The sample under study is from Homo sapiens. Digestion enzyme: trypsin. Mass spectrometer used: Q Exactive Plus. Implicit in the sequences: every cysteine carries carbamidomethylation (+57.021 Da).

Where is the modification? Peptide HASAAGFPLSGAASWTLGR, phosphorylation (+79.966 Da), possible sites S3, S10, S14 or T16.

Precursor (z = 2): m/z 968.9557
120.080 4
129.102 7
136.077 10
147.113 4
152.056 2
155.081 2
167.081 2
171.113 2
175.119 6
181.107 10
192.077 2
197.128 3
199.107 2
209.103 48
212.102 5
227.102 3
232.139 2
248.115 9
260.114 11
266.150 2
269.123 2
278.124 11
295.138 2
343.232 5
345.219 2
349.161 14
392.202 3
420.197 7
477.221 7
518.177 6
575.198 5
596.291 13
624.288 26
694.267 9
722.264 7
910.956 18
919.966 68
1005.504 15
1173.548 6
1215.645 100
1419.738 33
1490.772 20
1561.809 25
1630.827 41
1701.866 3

Site: S3. Peptide: HAS[+79.9663]AAGFPLSGAASWTLGR. The observation of y12 at 1215.645, y14 at 1419.738 and y16 at 1561.809 is consistent with S3 and inconsistent with S10. Looking at y12 at 1215.645, y14 at 1419.738 and y16 at 1561.809, the match is with S3, not with S14. S3 accounts for y12 at 1215.645, y14 at 1419.738 and y16 at 1561.809, which T16 cannot do.

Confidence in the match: 99%
Identified fragments: 1215.645 = y12; 919.966 = precursor-H3PO4++; 209.103 = b2; 1630.827 = y17-H3PO4; 1419.738 = y14; 624.288 = b7-H3PO4; 1561.809 = y16; 1490.772 = y15; 1005.504 = y10; 349.161 = b4-H3PO4; 278.124 = b3-H3PO4; 181.107 = a2; 694.267 = a7; 477.221 = b6-H3PO4; 722.264 = b7; 420.197 = b5-H3PO4; 175.119 = y1; 518.177 = b5; 575.198 = b6; 120.080 = imm(F); 1701.866 = y18-H3PO4; 232.139 = y2; 171.113 = internal-LG